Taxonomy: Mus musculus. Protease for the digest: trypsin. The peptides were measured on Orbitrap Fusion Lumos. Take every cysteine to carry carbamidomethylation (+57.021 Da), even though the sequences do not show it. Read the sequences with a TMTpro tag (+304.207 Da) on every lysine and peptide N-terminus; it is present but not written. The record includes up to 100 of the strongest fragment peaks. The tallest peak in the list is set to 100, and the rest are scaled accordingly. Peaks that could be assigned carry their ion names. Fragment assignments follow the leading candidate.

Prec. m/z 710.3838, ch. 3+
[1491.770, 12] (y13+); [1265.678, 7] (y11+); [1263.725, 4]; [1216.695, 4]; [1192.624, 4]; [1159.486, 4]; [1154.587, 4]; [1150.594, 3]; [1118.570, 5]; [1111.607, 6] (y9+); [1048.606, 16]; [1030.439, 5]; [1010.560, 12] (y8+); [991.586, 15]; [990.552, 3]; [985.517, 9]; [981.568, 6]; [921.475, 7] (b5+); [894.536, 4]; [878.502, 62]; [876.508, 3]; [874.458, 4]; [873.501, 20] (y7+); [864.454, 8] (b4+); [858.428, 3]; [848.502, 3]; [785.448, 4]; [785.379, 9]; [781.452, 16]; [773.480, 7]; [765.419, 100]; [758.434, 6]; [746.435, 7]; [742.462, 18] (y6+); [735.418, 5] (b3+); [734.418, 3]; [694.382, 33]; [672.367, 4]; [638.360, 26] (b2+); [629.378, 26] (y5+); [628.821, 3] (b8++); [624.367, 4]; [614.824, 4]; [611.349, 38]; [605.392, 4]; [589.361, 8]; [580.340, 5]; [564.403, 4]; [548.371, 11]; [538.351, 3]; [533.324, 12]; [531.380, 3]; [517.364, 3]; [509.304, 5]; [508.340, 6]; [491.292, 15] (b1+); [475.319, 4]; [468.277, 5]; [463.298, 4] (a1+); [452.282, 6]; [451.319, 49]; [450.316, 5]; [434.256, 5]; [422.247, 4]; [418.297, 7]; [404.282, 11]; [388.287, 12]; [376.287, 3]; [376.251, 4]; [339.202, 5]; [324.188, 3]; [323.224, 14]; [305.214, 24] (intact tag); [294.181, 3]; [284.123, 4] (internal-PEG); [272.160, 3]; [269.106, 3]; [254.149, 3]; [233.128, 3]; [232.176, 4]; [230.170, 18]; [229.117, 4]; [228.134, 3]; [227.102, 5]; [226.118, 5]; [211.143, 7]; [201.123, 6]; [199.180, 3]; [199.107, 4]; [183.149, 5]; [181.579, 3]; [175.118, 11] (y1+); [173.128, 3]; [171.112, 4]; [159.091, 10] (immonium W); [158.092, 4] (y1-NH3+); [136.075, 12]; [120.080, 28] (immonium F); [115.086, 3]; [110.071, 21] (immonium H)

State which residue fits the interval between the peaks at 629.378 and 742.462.
A difference of 113.084 is observed; it matches leucine or isoleucine (L/I), residue mass 113.084.

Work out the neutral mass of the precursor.
2128.130 Da, which is the difference m/z − 1.00728 multiplied by 3.

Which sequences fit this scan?
WFPEGPTHMLPLLMR
Confidence: firm

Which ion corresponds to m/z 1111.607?
For m/z 1111.607, the assignment is y9+: the last 9 residues (THMLPLLMR), charge 1+.

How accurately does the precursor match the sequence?
Referenced to the computed m/z of 710.3835, the error is +0.4 ppm.

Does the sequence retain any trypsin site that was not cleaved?
No missed cleavages.